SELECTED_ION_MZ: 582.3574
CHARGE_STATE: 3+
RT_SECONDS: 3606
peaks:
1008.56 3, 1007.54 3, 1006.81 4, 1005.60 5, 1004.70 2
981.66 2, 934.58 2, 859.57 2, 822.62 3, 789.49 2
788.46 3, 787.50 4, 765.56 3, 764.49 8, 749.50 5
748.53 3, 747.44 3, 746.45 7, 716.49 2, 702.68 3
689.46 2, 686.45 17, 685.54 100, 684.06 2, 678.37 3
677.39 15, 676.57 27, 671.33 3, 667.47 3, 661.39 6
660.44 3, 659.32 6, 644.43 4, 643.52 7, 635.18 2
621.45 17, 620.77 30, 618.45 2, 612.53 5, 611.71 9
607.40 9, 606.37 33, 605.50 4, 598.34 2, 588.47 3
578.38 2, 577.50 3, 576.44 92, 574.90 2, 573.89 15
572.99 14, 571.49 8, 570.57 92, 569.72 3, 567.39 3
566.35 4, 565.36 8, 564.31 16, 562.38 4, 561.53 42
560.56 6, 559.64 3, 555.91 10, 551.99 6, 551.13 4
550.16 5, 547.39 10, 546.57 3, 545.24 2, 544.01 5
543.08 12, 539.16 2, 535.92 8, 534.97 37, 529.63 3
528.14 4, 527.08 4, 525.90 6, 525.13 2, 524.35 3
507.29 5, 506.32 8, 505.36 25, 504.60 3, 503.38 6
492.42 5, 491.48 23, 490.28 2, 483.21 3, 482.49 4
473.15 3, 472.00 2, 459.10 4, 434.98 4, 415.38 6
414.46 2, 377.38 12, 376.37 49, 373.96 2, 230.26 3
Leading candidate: K[TMT6plex]TALPAGLSATEK[TMT6plex]
Probability: 80%
Other candidates: [TMT6plex]-KTALPAGLSATEK[TMT6plex] [15%]
Source protein: Coiled-coil domain-containing protein 93 (CCDC93, Q567U6) | Location: 224-236 | Protein's organism: Homo sapiens | Observed mass: 1744.050 Da
Marked peaks (best match):
y1+	376.37
y2+	505.36
y3+	606.37
y4+	677.39
y5+	764.49
y7+	934.58
y8+	1005.60
b4+	643.52
b8+	981.66
b8++	491.48
b9++	534.97
b10++	570.57
b11++	620.77
b12++	685.54
y5-H2O+	746.45
y9-H2O++	543.08
b10-H2O++	561.53
b12-H2O++	676.57
p-H2O+++	576.44
y1+ isotope	377.38
y2+ isotope	506.32
y3+ isotope	607.40
y4+ isotope	678.37
y5+ isotope	765.56

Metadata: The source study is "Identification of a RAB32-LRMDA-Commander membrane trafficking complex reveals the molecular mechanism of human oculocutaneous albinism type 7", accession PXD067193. Source organism: Homo sapiens. Sample details: material: GFP-trap pulldown from cultured cells; treatment: GFP-trap pull-down; method: TMT 10plex, high-pH fractionated, SPS-MS3, Proteome Discoverer result file. The protease here was trypsin. The experiment used CID for fragmentation. Expect fragment mass errors of up to 0.5 m/z.